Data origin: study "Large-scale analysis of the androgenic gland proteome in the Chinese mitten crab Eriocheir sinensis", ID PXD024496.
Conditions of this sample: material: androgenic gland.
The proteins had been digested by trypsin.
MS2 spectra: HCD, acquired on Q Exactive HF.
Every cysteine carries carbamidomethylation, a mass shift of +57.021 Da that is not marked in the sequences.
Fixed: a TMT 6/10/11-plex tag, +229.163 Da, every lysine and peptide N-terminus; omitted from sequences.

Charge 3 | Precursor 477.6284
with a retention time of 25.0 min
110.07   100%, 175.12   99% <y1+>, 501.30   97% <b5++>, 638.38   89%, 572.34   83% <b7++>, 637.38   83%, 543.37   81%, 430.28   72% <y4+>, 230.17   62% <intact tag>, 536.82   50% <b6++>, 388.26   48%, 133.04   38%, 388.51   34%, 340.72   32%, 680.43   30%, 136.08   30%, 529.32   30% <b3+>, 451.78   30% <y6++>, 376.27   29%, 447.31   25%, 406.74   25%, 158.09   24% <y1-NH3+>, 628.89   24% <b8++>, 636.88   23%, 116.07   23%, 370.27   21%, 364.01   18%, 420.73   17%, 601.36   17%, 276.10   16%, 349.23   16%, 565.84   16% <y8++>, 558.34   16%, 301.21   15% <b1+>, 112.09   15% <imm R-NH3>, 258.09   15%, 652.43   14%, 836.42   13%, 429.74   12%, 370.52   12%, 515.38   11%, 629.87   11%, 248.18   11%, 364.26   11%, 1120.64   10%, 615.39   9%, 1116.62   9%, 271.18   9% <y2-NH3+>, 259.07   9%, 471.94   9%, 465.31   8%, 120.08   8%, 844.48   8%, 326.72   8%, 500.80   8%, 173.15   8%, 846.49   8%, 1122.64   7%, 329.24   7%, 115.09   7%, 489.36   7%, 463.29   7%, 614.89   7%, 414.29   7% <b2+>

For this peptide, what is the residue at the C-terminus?
R (arginine).

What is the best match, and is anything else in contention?
ALDKDAALR
Match probability: 99%
Alternatives: none

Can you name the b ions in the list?
b1, b2, b3, b5, b6, b7 and b8.